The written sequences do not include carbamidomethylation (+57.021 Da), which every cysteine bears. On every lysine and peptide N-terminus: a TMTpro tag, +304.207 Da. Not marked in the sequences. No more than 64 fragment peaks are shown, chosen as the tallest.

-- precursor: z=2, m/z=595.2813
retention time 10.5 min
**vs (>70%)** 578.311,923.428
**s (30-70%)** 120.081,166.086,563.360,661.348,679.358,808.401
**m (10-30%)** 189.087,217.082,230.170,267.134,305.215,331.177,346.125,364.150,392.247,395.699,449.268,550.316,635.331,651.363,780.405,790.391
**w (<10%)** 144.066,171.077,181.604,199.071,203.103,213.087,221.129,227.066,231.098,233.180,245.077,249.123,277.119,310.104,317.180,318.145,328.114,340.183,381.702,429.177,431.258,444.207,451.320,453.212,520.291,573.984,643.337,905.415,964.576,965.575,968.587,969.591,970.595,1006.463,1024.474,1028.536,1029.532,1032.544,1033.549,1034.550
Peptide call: SGETEDTF
Estimated confidence: 99%
Modified residues: only the fixed ones | Elemental formula: C44[13C]7H77N9[15N]2O21 | Calculated monoisotopic mass: 1188.5471 Da | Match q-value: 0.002 | Cleavage: one end was not made by the enzyme
Interpreted peaks: 120.081 [F immonium] | 166.086 [y1] | 189.087 [internal DT-CO] | 199.071 [internal DT-H2O] | 203.103 [internal ET-CO] | 213.087 [internal ET-H2O] | 217.082 [internal DT] | 227.066 [internal ED-H2O] | 231.098 [internal ET] | 245.077 [internal ED] | 249.123 [y2-H2O] | 267.134 [y2] | 305.215 [tag ion] | 328.114 [internal TED-H2O] | 346.125 [internal TED] | 364.150 [y3-H2O] | 392.247 [b1] | 431.258 [b2-H2O] | 449.268 [b2] | 550.316 [a3] | 578.311 [b3] | 651.363 [a4] | 661.348 [b4-H2O] | 679.358 [b4] | 780.405 [a5] | 790.391 [b5-H2O] | 808.401 [b5] | 905.415 [b6-H2O] | 923.428 [b6] | 1006.463 [b7-H2O] | 1024.474 [b7]

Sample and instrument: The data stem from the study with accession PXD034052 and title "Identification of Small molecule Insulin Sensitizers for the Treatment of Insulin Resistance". In terms of species, the sample is from Mus musculus. Sample details: multiplex: pooled TMTpro-16plex channels of mixed experimental conditions. Cleavage enzyme: trypsin. MS2 spectra: HCD, acquired on Orbitrap Eclipse.